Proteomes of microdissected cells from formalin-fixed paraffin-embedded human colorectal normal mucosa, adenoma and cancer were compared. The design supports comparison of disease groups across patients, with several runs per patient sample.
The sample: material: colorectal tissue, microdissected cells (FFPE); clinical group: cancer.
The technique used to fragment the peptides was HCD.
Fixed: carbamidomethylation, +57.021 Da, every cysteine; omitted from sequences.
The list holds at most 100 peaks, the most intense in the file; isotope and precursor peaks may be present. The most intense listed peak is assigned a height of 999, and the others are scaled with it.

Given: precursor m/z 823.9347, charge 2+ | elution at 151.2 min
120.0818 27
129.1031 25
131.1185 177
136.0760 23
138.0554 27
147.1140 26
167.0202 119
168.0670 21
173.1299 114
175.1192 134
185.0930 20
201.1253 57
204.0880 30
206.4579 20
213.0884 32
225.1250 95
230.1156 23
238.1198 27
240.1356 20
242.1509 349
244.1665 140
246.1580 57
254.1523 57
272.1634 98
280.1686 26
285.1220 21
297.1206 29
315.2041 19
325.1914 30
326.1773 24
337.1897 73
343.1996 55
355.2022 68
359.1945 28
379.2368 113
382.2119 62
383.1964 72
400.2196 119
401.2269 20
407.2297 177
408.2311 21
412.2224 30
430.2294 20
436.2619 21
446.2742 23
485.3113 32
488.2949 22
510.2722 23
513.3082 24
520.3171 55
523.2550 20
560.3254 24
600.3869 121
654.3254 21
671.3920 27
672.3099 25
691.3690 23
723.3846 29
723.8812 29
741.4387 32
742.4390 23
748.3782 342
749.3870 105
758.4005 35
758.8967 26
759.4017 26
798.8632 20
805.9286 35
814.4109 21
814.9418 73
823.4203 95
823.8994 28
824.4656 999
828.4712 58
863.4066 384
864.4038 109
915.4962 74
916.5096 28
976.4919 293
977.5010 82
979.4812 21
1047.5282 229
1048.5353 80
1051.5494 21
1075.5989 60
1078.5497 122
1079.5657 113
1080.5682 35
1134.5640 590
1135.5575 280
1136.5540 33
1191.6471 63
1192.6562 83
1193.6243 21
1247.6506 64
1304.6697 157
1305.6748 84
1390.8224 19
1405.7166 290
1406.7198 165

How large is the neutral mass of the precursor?
1645.855 Da, where the mass equals 2 times (m/z − 1.00728).

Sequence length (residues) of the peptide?
16 amino acid residues.

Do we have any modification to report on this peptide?
Nope.

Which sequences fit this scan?
IQTGISAIDGMNSIAR, 99%

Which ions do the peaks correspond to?
173.1299  int. IS-CO
175.1192  y1
201.1253  int. IS
225.1250  b2-NH3
230.1156  int. QT
242.1509  b2
246.1580  y2
254.1523  int. TGI-H2O
272.1634  int. TGI
315.2041  a3
325.1914  b3-H2O
326.1773  b3-NH3
343.1996  b3
359.1945  int. TGIS
382.2119  b4-H2O
383.1964  b4-NH3
400.2196  b4
401.2269  b4 13C
446.2742  y4
485.3113  a5
513.3082  b5
748.3782  y7
749.3870  y7 13C
863.4066  y8
864.4038  y8 13C
976.4919  y9
977.5010  y9 13C
1047.5282  y10
1048.5353  y10 13C
1134.5640  y11
1135.5575  y11 13C
1136.5540  y11 13C2
1247.6506  y12
1304.6697  y13
1305.6748  y13 13C
1405.7166  y14
1406.7198  y14 13C

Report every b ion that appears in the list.
b2, b3, b4 and b5.

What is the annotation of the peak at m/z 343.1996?
Assignment for m/z 343.1996: b3, i.e. the first 3 residues (IQT), charge 1+.

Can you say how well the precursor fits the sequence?
Error in ppm: +5.5 (calculated m/z 823.9302).

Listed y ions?
y1, y2, y4, y7, y8, y9, y10, y11, y12, y13 and y14.